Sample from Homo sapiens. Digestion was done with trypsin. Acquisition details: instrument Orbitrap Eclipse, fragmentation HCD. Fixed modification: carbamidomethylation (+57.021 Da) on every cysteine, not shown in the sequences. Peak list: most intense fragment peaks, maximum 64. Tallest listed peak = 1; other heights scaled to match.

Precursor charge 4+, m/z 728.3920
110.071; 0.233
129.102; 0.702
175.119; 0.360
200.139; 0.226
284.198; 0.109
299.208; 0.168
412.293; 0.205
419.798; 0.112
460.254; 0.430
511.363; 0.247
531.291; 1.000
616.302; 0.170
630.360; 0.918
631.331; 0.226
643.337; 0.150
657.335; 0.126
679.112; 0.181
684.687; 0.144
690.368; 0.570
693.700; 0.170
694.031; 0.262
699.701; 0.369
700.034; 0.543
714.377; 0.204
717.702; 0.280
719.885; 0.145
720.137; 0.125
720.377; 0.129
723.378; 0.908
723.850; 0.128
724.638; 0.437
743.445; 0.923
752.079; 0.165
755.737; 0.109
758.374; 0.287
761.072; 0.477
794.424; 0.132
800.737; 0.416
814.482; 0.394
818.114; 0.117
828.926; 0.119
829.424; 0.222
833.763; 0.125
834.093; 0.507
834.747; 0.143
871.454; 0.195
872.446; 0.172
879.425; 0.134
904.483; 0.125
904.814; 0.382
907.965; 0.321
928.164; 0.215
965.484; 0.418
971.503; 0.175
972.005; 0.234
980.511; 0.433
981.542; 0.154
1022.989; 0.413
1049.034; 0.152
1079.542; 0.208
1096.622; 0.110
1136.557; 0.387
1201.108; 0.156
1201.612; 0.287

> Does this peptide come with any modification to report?
None to report.

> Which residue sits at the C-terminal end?
Arginine (R)

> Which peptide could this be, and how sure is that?
1) KAVIVKNIDDGTSDRPYSHALVAGIDR, 0.99

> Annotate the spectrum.
imm H = 110.071 | y1+ = 175.119 | b2+ = 200.139 | int. AVI = 284.198 | b3+ = 299.208 | b4+ = 412.293 | y4+ = 460.254 | b5+ = 511.363 | y5+ = 531.291 | y6+ = 630.360 | b19+++ = 699.701 | b19+++ 13C = 700.034 | b14-H2O++ = 719.885 | b14-NH3++ = 720.377 | b20+++ = 723.378 | y7+ = 743.445 | b21+++ = 761.072 | y22+++ = 800.737 | y8+ = 814.482 | y15++ = 828.926 | y15++ 13C = 829.424 | y23+++ = 833.763 | y24+++ = 871.454 | y25+++ = 904.483 | y25+++ 13C = 904.814 | y17++ = 907.965 | y26+++ = 928.164 | y18++ = 965.484 | b18-H2O++ = 971.503 | b18-NH3++ = 972.005 | b18++ = 980.511 | y19++ = 1022.989 | b19++ = 1049.034 | y20++ = 1079.542 | b10+ = 1096.622 | y21++ = 1136.557

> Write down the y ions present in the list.
y1, y4, y5, y6, y7, y8, y15, y17, y18, y19, y20, y21, y22, y23, y24, y25 and y26.

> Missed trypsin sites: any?
After K1 and K6; 2 in total.

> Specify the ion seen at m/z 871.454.
At m/z 871.454 the ion is y24+++, which denotes the last 24 residues (IVKNIDDGTSDRPYSHALVAGIDR), charge 3+.

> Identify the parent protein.
Large ribosomal subunit protein eL27 (RPL27, P61353), residues 22 to 48.